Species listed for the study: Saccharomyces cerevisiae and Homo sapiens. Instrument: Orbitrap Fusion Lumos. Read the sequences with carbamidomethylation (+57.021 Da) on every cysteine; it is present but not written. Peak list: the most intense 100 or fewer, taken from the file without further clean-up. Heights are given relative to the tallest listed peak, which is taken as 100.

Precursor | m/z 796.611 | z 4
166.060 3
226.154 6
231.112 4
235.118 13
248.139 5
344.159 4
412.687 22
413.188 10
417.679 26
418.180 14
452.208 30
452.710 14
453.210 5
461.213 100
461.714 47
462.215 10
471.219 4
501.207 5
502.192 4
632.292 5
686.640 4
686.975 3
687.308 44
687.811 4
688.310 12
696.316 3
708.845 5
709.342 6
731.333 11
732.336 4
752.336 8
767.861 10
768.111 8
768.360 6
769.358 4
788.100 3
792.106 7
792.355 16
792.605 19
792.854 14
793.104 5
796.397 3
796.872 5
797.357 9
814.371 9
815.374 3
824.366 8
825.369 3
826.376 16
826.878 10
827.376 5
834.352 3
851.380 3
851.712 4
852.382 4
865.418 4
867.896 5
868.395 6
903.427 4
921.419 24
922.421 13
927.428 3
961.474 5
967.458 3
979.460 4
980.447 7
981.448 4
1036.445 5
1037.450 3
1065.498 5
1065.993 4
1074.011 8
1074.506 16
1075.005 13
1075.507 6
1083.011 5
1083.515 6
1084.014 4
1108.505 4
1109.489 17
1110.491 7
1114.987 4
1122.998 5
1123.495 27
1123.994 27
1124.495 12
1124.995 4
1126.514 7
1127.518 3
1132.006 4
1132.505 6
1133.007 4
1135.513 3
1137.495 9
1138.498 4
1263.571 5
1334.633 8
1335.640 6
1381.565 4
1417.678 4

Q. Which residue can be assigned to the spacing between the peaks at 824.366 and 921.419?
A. The distance between the peaks is 97.053, which fits the residue mass of proline (P), 97.053.

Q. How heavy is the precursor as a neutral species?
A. Computed: 3182.415 Da. Method: (m/z − 1.00728) × 4.

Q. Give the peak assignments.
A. [(687.308, "y5"), (344.159, "y5^2+"), (824.366, "y6 +H"), (412.687, "y6^2+"), (921.419, "y7 +P"), (461.213, "y7^2+"), (1036.445, "y8 +D"), (1135.513, "y9 +V"), (1263.571, "y11 +GA"), (696.316, "y12^2+ +Q"), (826.376, "y14^2+ +PY"), (686.640, "y17^3+ +PKT[Phospho]"), (851.380, "y21^3+"), (1126.514, "b9"), (1132.006, "b19^2+"), (452.208, "y7-H2O^2+"), (867.896, "y15-H3PO4^2+"), (501.207, "b4-H2O"), (502.192, "b4-NH3"), (752.336, "b6-NH3"), (865.418, "b7-NH3"), (979.460, "b8-H2O"), (980.447, "b8-NH3"), (1108.505, "b9-H2O"), (1109.489, "b9-NH3"), (1334.633, "b11-NH3"), (1083.011, "b19-H3PO4^2+"), (1122.998, "b19-H2O^2+"), (1123.495, "b19-NH3^2+"), (248.139, "a2"), (792.106, "precursor-H2O^4+"), (792.355, "precursor-NH3^4+"), (226.154, "internal PK"), (235.118, "internal PH"), (413.188, "y6^2+ M+1"), (452.710, "y7-H2O^2+ M+1"), (453.210, "y7-H2O^2+ M+2"), (461.714, "y7^2+ M+1"), (462.215, "y7^2+ M+2"), (686.975, "y17^3+ M+1"), (688.310, "y5 M+1"), (792.605, "precursor-NH3^4+ M+1"), (792.854, "precursor-NH3^4+ M+2"), (793.104, "precursor-NH3^4+ M+3"), (825.369, "y6 M+1"), (826.878, "y14^2+ M+1"), (827.376, "y14^2+ M+2"), (851.712, "y21^3+ M+1"), (868.395, "y15-H3PO4^2+ M+1"), (922.421, "y7 M+1"), (981.448, "b8-NH3 M+1"), (1037.450, "y8 M+1"), (1083.515, "b19-H3PO4^2+ M+1"), (1084.014, "b19-H3PO4^2+ M+2"), (1110.491, "b9-NH3 M+1"), (1123.994, "b19-NH3^2+ M+1"), (1124.495, "b19-NH3^2+ M+2"), (1124.995, "b19-NH3^2+ M+3"), (1127.518, "b9 M+1"), (1132.505, "b19^2+ M+1"), (1133.007, "b19^2+ M+2"), (1335.640, "b11-NH3 M+1")]

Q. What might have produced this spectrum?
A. QFQDIHIDEPKT[Phospho]PYQGAVDPHGEYYR - 0.99

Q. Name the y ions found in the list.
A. y5, y6, y7, y8, y9, y11, y12, y14, y17 and y21.

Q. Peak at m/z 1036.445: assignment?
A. Peak m/z 1036.445 -> y8: the last 8 residues (DPHGEYYR), charge 1+.

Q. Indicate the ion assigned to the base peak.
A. mz=461.213; ion=y7^2+; description=the last 7 residues (PHGEYYR), charge 2+

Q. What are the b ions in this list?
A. b9 and b19.